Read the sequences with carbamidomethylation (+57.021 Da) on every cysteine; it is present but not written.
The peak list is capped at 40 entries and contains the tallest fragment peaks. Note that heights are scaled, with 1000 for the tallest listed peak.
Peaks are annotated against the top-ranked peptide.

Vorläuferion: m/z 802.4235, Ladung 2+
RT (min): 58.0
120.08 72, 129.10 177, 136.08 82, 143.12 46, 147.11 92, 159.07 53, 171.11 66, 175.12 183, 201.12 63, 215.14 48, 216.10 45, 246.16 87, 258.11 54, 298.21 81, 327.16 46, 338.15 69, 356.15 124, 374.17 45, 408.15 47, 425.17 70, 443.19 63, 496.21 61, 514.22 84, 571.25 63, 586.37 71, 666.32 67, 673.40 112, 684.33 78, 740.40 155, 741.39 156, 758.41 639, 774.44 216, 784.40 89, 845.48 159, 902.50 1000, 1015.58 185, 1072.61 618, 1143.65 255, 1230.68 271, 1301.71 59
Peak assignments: y1 = 175.12, y2 = 246.16, y6 = 586.37, y7 = 673.40, y8 = 774.44, y9 = 845.48, y10 = 902.50, y11 = 1015.58, y12 = 1072.61, y13 = 1143.65, y14 = 1230.68, y15 = 1301.71, b2 = 159.07, b3 = 216.10, b5 = 374.17, b5-H2O = 356.15, b6-H2O = 443.19, b7-H2O = 514.22, b8-H2O = 571.25, b9-H2O = 684.33, internal GI-CO = 143.12, internal GI = 171.11
Sequences that fit: {"GTGSASAGIGATSGAIVAR": "99%"}
Modified residues: none; Matched intensity: 65%

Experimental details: Proteins were subjected to digestion with trypsin. Fragmentation was carried out by HCD, with Q Exactive Plus as the instrument.